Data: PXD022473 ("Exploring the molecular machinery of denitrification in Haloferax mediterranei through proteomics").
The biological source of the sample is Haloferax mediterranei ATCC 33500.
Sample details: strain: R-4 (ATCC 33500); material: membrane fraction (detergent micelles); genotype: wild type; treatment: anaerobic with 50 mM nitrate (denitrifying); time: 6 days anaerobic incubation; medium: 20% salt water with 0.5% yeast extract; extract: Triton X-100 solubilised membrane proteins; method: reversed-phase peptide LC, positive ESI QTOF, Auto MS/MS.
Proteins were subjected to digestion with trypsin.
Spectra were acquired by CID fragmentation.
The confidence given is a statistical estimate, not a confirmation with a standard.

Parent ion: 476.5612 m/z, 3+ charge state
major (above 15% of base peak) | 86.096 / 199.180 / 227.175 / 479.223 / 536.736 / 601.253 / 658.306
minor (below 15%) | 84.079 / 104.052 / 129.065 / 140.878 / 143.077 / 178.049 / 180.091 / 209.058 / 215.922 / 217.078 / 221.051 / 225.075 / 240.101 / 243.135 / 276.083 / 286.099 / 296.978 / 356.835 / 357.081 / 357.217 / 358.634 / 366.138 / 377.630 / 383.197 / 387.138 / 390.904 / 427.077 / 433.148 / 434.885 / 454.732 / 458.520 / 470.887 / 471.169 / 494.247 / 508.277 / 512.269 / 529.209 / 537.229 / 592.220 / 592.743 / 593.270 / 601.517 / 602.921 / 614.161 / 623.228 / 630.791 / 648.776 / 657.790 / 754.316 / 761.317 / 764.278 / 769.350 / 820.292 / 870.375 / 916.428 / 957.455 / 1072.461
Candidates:
- ILEDSTEQEHAR | 0.99
PTMs: none; Formula: C58H94N18O24; Precursor error: -4.9 ppm; Explained intensity: 56%; Cleavages seen: 6 of 11; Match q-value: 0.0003; Taxon: Haloferax mediterranei; Neutral mass: 1426.662 Da; Residues whose order the peaks leave open: S5-T6, E7-Q8, E9-R12
What each peak is: {"86.10": "imm L/I", "199.18": "a2", "227.18": "b2", "243.14": "internal LE", "470.89": "precursor-NH3³⁺", "479.22": "y8²⁺", "494.25": "y4-H2O", "536.74": "y9²⁺", "592.74": "y10-NH3²⁺", "601.25": "y10²⁺", "657.79": "y11²⁺", "769.35": "y6", "916.43": "b8", "957.46": "y8", "1072.46": "y9"}